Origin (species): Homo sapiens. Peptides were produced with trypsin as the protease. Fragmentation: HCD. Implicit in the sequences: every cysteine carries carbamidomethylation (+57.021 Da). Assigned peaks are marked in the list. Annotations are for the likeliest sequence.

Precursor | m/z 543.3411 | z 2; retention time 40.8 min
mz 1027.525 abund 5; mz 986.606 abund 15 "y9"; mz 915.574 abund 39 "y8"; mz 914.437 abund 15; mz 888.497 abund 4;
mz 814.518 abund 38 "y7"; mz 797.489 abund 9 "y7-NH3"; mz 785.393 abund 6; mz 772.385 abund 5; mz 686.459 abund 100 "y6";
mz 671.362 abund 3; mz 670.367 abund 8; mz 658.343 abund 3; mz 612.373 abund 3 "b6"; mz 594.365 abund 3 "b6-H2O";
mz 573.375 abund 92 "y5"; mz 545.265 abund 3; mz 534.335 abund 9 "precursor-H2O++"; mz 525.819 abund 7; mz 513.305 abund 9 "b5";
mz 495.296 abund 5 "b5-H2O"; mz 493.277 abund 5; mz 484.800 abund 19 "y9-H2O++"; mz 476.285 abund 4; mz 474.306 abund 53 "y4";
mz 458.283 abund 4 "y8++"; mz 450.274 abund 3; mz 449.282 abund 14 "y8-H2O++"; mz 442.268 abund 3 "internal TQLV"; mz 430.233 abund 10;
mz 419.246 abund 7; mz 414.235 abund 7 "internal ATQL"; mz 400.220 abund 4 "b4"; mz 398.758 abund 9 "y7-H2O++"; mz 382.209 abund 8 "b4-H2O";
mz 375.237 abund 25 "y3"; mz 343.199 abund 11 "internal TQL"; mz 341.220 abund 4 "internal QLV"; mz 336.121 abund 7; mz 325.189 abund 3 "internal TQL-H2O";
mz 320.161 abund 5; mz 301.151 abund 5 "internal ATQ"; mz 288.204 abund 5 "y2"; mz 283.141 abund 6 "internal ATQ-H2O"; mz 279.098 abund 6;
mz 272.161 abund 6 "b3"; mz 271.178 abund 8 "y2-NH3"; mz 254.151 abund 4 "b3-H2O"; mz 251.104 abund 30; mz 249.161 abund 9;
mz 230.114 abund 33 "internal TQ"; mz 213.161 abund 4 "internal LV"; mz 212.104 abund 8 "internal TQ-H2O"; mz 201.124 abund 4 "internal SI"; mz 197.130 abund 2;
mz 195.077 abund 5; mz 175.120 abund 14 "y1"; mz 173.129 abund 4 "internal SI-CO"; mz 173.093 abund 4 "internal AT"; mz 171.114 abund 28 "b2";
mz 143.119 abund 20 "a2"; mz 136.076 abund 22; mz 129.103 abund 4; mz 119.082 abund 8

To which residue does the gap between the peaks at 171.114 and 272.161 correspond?
With a residue mass of 101.048, threonine (T) matches the gap of 101.047.

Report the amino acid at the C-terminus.
Arginine [R].

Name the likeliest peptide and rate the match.
1. VATQLVVSIR, very high

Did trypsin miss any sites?
None.